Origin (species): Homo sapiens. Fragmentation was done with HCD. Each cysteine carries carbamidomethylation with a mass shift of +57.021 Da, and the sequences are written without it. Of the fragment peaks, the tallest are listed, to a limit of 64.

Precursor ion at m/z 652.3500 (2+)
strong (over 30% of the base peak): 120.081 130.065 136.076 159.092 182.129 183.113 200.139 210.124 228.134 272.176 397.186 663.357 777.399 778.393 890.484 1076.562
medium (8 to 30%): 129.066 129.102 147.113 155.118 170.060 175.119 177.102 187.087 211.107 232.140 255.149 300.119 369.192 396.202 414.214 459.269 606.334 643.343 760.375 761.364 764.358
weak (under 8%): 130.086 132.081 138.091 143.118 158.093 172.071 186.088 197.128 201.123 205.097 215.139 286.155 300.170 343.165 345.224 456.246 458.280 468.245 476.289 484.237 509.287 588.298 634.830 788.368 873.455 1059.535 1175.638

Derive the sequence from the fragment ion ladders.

The 2+ precursor at m/z 652.3500 corresponds to a neutral mass of 1302.685 Da.

y ions: C-terminus first, starting mass water plus a proton (19.018):
y1 175.119: +156.101 = R
y2 232.140: +57.021 = G
y3 345.224: +113.084 = L/I
y4 459.269: +114.045 = N
y5 606.334: +147.065 = F
y6 663.357: +57.023 = G
y7 777.399: +114.042 = N
y8 890.484: +113.085 = L/I
y9 1076.562: +186.078 = W
y10 1175.638: +99.076 = V
End of the y ladder to MH+: 128.05 = Q

The b ions, taken from the N-terminus, build up from a proton (1.007):
b2 228.134: +227.127 = a gap that fits A + R, or L/I + N, or Q + V (order open)
b3 414.214: +186.080 = W

The peptide QVWINGFNLGR is the match, with a theoretical mass of 1302.683 Da. The steps do not tell L from I, so the letters chosen there are not shown by the ladders.

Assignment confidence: secure, 99%
Interpreted peaks: 200.139 [a2]; 159.092 [imm(W)]; 777.399 [y7]; 1076.562 [y9]; 663.357 [y6]; 228.134 [b2]; 890.484 [y8]; 210.124 [b2-H2O]; 120.081 [imm(F)]; 397.186 [b3-NH3]; 272.176 [WI-CO internal]; 643.343 [precursor-H2O++]; 414.214 [b3]; 177.102 [GF-CO internal]; 396.202 [b3-H2O]; 175.119 [y1]; 760.375 [y7-NH3]; 232.140 [y2]; 211.107 [b2-NH3]; 606.334 [y5]; 459.269 [y4]; 1059.535 [y9-NH3]; 345.224 [y3]; 300.170 [WI internal]; 873.455 [y8-NH3]; 509.287 [b4-H2O]; 205.097 [GF internal]; 286.155 [VW internal]; 1175.638 [y10]; 172.071 [NG internal]; 158.093 [y1-NH3]